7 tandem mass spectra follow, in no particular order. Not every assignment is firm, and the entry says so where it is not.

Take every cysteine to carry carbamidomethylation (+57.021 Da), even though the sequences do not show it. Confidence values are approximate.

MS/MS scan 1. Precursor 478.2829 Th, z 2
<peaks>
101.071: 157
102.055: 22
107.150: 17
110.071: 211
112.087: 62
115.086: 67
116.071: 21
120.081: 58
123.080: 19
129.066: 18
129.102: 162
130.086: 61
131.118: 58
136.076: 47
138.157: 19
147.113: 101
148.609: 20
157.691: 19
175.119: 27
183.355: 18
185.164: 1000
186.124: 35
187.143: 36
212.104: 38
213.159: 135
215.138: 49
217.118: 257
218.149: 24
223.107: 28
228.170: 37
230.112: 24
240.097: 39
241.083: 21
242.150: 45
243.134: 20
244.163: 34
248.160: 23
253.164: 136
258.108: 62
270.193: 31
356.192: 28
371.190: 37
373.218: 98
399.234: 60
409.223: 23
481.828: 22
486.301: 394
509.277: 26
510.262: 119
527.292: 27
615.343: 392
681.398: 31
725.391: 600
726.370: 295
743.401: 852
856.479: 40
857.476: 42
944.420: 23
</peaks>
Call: VINE(+14.02)GGKPK (unlikely)
What each peak is: 147.113 [y1] | 244.163 [y2] | 486.301 [y5] | 743.401 [y7] | 856.479 [y8] | 213.159 [b2] | 527.292 [b5] | 129.102 [y1-H2O] | 130.086 [y1-NH3] | 725.391 [y7-H2O] | 726.370 [y7-NH3] | 509.277 [b5-H2O] | 510.262 [b5-NH3] | 185.164 [a2] | 186.124 [internal GK] | 230.112 [internal NE(+14.02)-CO] | 240.097 [internal NE(+14.02)-H2O] | 258.108 [internal NE(+14.02)] | 371.190 [internal INE(+14.02)] | 857.476 [y8 M+1]

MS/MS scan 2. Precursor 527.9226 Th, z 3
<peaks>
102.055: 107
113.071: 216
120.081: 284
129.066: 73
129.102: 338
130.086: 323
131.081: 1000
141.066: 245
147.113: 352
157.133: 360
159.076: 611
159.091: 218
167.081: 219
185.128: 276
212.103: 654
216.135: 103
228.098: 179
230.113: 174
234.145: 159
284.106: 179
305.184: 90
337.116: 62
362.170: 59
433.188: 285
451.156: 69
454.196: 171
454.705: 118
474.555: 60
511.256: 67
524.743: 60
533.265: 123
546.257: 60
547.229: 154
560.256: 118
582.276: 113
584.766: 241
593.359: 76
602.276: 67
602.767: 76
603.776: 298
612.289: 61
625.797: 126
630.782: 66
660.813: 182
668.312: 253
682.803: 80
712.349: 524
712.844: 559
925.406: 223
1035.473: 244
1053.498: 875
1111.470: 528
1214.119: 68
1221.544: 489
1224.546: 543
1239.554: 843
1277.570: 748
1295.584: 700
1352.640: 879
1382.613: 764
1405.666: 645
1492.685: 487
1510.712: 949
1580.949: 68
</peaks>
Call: ASALADALNAINNASK with a calcium ion in place of two protons (+37.947 Da) (unlocalised) (probable)
Source protein: Ribosomal 40S subunit protein S22A (DASC09_018380, A0AAV5QK37)
What each peak is: 147.113 [y1] | 234.145 [y2] | 305.184 [y3] | 533.265 [y5] | 584.766 [y11 2+] | 1239.554 [y12] | 1352.640 [y13] | 712.349 [y14 2+] | 1510.712 [y15] | 159.076 [b2] | 230.113 [b3] | 1277.570 [b13] | 129.102 [y1-H2O] | 130.086 [y1-NH3] | 216.135 [y2-H2O] | 1221.544 [y12-H2O] | 668.312 [y13-NH3 2+] | 1405.666 [y14-H2O] | 1492.685 [y15-H2O] | 141.066 [b2-H2O] | 212.103 [b3-H2O] | 131.081 [a2] | 157.133 [internal AL-CO] | 185.128 [internal AL]

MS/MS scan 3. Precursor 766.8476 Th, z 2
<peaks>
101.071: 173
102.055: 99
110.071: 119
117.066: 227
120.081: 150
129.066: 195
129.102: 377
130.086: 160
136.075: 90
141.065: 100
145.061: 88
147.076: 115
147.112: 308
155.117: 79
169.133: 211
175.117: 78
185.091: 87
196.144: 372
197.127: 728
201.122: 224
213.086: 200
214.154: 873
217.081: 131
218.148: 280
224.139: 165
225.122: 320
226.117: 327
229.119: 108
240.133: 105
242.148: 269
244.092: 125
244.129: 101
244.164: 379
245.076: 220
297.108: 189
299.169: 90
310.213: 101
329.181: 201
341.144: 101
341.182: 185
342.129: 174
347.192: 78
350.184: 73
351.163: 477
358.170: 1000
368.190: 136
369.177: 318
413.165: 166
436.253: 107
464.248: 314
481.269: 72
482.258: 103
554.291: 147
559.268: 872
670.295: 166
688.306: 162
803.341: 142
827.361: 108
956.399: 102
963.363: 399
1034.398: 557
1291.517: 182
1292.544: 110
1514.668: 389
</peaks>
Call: QLGSLACDEPDEAK (confident)
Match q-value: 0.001
Source protein: DNA-directed RNA polymerase II subunit (DASC09_044710, A0AAV5QRH6)
Order taken from the database: Q1-L2, S4-L5, P10-D11
What each peak is: 147.112 [y1] | 218.148 [y2] | 347.192 [y3] | 559.268 [y5] | 688.306 [y6] | 803.341 [y7] | 963.363 [y8] | 1034.398 [y9] | 242.148 [b2] | 299.169 [b3] | 129.102 [y1-H2O] | 130.086 [y1-NH3] | 201.122 [y2-NH3] | 329.181 [y3-H2O] | 670.295 [y6-H2O] | 224.139 [b2-H2O] | 225.122 [b2-NH3] | 368.190 [b4-H2O] | 369.177 [b4-NH3] | 481.269 [b5-H2O] | 482.258 [b5-NH3] | 827.361 [b8-H2O] | 956.399 [b9-H2O] | 101.071 [a1] | 214.154 [a2] | 117.066 [internal GS-CO] | 145.061 [internal GS] | 185.091 [internal PD-CO] | 213.086 [internal PD] | 217.081 [internal DE-CO] | 245.076 [internal DE] | 342.129 [internal DEP] | 413.165 [internal PDEA] | 102.055 [immonium E]

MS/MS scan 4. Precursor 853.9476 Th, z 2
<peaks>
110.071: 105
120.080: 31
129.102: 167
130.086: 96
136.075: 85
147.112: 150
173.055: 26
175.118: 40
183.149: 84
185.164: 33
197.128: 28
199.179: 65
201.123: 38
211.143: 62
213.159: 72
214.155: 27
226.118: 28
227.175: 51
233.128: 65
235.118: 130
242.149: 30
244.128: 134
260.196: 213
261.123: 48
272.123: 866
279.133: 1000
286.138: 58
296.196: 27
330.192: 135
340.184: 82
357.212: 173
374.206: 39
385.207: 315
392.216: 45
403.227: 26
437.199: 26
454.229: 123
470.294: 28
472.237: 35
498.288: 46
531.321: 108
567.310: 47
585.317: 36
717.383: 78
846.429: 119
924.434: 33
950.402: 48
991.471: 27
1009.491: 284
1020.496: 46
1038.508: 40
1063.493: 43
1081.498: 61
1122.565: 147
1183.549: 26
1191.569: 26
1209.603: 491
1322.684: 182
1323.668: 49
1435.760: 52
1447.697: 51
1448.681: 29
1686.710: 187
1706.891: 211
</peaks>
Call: GDVLLEQAYGGMRGIK (likely)
What each peak is: 147.112 [y1] | 260.196 [y2] | 1209.603 [y11] | 1322.684 [y12] | 1435.760 [y13] | 173.055 [b2] | 272.123 [b3] | 385.207 [b4] | 498.288 [b5] | 1447.697 [b14] | 129.102 [y1-H2O] | 130.086 [y1-NH3] | 244.128 [a3] | 357.212 [a4] | 470.294 [a5] | 1706.891 [prec] | 136.075 [immonium Y]

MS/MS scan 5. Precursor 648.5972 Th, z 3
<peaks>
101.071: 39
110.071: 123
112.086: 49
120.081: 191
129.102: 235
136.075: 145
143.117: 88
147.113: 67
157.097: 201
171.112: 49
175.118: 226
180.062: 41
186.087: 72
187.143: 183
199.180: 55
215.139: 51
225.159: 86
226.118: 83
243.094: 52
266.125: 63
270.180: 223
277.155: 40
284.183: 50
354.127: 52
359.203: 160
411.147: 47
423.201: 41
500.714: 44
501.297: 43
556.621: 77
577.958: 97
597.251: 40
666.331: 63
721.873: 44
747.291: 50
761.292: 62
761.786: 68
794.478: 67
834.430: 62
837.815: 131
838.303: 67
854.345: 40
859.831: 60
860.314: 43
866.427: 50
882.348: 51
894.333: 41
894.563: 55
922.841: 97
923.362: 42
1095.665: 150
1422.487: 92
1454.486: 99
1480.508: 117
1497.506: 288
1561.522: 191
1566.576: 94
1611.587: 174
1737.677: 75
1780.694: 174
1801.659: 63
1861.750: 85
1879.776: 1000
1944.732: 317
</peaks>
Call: VGLIGSCTNSSYEDM(+15.99)TR + a calcium ion in place of two protons (+37.947 Da) (site open) (possible)
What each peak is: 175.118 [y1] | 423.201 [y3] | 1561.522 [y13] | 837.815 [y14 2+] | 894.333 [y15 2+] | 922.841 [y16 2+] | 157.097 [b2] | 270.180 [b3] | 359.203 [y3-CH4SO] | 129.102 [a2] | 112.086 [immonium R-NH3] | 136.075 [immonium Y]

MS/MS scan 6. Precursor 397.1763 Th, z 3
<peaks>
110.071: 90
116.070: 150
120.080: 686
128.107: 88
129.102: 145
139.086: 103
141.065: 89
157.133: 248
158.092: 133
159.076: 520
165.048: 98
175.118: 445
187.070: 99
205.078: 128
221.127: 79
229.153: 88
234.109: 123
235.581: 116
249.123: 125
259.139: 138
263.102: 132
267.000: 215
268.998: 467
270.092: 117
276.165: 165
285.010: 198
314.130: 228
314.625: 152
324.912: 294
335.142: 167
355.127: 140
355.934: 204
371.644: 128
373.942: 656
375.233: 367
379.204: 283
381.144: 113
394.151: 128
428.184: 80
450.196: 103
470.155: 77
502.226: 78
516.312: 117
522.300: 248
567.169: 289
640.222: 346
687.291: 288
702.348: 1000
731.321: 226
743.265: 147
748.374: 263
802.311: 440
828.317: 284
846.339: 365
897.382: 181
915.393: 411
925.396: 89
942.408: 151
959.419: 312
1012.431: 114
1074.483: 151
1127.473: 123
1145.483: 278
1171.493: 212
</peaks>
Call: DALDNTFVTR, carrying a calcium ion in place of two protons (+37.947 Da) at an undetermined site (probable)
Source protein: 40S ribosomal protein S4 (DASC09_021130, A0AAV5QIW6)
What each peak is: 175.118 [y1] | 276.165 [y2] | 375.233 [y3] | 522.300 [y4] | 502.226 [y8 2+] | 1074.483 [y9] | 187.070 [b2] | 567.169 [b5] | 158.092 [y1-NH3] | 259.139 [y2-NH3] | 159.076 [a2] | 120.080 [immonium F]

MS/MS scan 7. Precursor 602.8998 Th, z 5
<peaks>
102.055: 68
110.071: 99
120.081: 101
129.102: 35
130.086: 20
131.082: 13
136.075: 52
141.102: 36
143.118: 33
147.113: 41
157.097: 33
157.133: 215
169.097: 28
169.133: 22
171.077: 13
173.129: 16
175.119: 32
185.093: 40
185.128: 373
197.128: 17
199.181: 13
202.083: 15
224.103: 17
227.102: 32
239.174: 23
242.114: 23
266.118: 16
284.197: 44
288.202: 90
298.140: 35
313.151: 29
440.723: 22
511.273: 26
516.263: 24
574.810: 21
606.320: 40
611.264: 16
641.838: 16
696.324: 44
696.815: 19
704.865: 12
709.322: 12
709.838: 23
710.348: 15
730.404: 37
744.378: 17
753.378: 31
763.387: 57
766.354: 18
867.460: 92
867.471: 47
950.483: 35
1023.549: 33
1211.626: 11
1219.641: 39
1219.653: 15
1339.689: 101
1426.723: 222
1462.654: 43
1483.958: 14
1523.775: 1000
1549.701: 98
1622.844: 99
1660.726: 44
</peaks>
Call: APEALFHPSVLGLESAGIDETTYNSILK with a calcium ion in place of two protons (+37.947 Da); the site is not settled (possible)
What each peak is: 147.113 [y1] | 611.264 [y10 2+] | 696.324 [y12 2+] | 1462.654 [y13] | 1549.701 [y14] | 169.097 [b2] | 298.140 [b3] | 950.483 [b9] | 1219.641 [b12] | 129.102 [y1-H2O] | 130.086 [y1-NH3] | 766.354 [y14-H2O 2+] | 1660.726 [y15-H2O] | 516.263 [b10-H2O 2+] | 141.102 [a2] | 753.378 [prec 4+] | 102.055 [immonium E] | 110.071 [immonium H] | 120.081 [immonium F] | 136.075 [immonium Y]

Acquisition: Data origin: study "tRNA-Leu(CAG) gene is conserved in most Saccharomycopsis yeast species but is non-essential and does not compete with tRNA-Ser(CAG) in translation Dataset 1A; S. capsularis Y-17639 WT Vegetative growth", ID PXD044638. The sample was sourced from Saccharomycopsis capsularis. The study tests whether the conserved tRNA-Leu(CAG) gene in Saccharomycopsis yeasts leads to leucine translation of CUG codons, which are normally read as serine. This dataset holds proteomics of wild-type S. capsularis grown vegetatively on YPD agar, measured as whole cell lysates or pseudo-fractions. Enzymatic digestion was performed using trypsin. Spectra were acquired on Q Exactive. Multiply charged fragments may be listed at their singly charged m/z, since the data were charge-deconvoluted.